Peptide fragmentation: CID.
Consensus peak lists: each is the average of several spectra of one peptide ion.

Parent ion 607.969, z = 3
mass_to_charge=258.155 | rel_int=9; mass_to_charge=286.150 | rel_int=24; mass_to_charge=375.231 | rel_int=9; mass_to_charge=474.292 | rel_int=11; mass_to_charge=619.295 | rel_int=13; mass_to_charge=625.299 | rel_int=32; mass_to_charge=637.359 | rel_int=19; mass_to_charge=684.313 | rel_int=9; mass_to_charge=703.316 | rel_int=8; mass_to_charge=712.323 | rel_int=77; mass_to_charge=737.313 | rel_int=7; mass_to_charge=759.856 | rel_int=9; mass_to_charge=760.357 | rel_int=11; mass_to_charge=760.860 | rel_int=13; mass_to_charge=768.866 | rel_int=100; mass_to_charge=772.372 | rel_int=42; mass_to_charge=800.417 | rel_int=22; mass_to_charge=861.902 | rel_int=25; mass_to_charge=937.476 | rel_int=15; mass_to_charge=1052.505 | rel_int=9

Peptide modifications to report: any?
Modifications to report: none.

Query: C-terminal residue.
Arginine [R].

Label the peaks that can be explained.
y3 375.231
y4 474.292
y5 637.359
y6 800.417
y7 937.476
y8 1052.505
y10^2+ 619.295
y12^2+ 712.323
y13^2+ 768.866
y14^2+ 861.902
b2 286.150
y12-18^2+ 703.316
y13-18^2+ 759.856
y13-17^2+ 760.357
a2 258.155
y13-17^2+ 13C 760.860

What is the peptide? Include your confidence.
VWLGENADHYYVLSR - 99%

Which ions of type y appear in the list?
y3, y4, y5, y6, y7, y8, y10, y12, y13 and y14.

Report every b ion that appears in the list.
b2.